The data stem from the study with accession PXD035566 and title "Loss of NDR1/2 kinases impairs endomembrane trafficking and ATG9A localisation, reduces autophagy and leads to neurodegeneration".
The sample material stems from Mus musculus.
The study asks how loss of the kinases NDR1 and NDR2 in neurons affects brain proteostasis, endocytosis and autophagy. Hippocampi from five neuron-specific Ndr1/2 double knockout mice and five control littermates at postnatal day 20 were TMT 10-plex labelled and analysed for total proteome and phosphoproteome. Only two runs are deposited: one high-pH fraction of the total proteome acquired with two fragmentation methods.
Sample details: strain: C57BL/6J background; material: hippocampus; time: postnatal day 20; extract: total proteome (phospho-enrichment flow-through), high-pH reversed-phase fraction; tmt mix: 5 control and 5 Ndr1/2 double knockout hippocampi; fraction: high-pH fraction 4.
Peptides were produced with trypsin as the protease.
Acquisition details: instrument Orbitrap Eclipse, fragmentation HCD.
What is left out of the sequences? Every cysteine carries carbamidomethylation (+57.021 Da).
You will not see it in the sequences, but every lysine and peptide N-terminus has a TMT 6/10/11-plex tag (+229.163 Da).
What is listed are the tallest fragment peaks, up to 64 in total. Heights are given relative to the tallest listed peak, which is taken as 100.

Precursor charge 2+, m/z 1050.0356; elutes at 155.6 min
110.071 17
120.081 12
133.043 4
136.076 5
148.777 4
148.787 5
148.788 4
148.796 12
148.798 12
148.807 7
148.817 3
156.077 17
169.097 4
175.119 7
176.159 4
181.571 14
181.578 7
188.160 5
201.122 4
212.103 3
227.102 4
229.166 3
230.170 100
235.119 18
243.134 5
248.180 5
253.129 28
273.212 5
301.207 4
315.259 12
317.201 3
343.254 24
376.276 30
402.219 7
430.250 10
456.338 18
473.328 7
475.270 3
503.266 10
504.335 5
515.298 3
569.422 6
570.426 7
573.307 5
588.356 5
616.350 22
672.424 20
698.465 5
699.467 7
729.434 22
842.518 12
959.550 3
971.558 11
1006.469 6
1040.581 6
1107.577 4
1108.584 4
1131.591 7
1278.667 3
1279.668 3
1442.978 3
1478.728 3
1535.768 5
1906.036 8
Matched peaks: 110.07: immonium H, 120.08: immonium F, 133.04: immonium C(cam), 156.08: y1, 230.17: whole tag, 235.12: y2-H2O, 253.13: y2, 402.22: b2, 475.27: a3, 503.27: b3, 588.36: a4, 616.35: b4, 729.43: b5, 842.52: b6, 971.56: b7, 1131.59: b8, 1278.67: b9, 1279.67: b9 M+1, 1478.73: b11, 1535.77: b12
Possible identities: {"GDTLLLECFAEGLPTPH": 0.99}
Molecular formula: C91[13C]4H148N21[15N]O29S
Monoisotopic mass: 2098.0608 Da
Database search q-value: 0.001
Species: Mus musculus
Precursor neutral mass: 2098.057 Da
Order not shown by the fragments: G1-D2, A10-E11, L13-T15